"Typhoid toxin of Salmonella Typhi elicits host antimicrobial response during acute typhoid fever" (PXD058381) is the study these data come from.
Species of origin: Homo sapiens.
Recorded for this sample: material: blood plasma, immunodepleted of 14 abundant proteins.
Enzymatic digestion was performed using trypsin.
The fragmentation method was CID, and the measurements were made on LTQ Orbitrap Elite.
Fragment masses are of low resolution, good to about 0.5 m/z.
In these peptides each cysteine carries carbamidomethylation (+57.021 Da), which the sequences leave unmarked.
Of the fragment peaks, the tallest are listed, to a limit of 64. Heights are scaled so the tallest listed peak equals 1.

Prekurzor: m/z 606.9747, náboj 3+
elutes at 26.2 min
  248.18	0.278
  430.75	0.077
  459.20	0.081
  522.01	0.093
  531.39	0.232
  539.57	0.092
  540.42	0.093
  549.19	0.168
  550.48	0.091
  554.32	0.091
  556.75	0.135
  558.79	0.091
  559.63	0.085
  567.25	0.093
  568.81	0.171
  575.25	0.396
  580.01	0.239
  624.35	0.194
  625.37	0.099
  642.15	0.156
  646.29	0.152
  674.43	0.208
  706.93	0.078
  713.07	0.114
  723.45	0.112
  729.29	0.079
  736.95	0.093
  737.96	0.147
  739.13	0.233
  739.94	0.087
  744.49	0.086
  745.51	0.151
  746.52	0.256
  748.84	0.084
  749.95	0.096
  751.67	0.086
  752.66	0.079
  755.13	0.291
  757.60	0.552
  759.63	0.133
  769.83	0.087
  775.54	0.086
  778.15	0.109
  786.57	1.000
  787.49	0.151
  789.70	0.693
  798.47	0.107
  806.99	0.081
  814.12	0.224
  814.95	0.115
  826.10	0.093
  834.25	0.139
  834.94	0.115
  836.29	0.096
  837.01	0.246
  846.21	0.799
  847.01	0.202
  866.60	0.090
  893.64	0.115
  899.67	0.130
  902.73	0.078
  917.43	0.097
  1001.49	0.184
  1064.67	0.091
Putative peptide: KITEVALM(ox)GHLSCDTK
P(correct): 99%
Modified residues: oxidation on M8; Chemical formula: C76H131N21O26S2; Theoretical neutral mass: 1817.9016 Da; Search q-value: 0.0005; From protein: Apolipoprotein B-100 (APOB, P04114); Protein positions: 1100-1115; Measured neutral mass: 1817.902 Da; Order taken from the database: T3-E4, V5-A6, H10-C13, T15-K16
Interpreted peaks:
* 248.18 = y2
* 430.75 = y7 2+
* 917.43 = y8
* 459.20 = y8 2+
* 674.43 = y12 2+
* 789.70 = y14 2+
* 846.21 = y15 2+
* 642.15 = b6
* 755.13 = b7
* 729.29 = b13 2+
* 786.57 = b14 2+
* 837.01 = b15 2+ or y15-H2O 2+